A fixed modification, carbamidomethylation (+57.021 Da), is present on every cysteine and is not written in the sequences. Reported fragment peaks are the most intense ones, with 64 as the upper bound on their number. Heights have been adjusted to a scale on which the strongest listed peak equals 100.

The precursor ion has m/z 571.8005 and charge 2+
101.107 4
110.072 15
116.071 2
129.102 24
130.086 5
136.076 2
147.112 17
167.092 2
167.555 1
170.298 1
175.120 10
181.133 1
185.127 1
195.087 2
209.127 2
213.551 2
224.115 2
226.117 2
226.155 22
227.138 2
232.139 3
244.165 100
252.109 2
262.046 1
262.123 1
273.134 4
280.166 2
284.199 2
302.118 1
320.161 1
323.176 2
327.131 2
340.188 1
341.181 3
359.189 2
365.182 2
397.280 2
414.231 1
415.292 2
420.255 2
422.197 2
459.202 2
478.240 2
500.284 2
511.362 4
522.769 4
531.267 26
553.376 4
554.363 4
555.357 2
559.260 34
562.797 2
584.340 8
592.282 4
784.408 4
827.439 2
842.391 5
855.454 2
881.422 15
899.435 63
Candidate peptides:
#1 (pyro)-QPVGGHPKDPK - confident, 99%
Modifications: cyclisation to pyroglutamate on the N-terminus | Precursor mass error: -1.4 ppm | Bond coverage: 5 of 10 | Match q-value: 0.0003 | From protein: Intercellular adhesion molecule 1 (Icam1, P13597) | Protein positions: 159-169 | Organism: Mus musculus
Peak labels: 147.11 [y1+ +K], 244.17 [y2+ +P], 359.19 [y3+ +D], 584.34 [y5+ +PK], 365.18 [b4+], 559.26 [b6+ +GH], 784.41 [b8+ +PK], 899.44 [b9+ +D], 129.10 [y1-H2O+], 130.09 [y1-NH3+], 226.16 [y2-H2O+], 227.14 [y2-NH3+], 341.18 [y3-H2O+], 881.42 [b9-H2O+], 280.17 [a3+], 531.27 [a6+], 562.80 [prec-H2O++], 167.09 [internal GH-CO], 195.09 [internal GH], 252.11 [internal GGH], 478.24 [internal HPKD], 101.11 [imm K], 110.07 [imm H]

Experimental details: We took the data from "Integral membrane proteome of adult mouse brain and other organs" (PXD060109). Sample origin: Mus musculus. The proteins underwent trypsin digestion.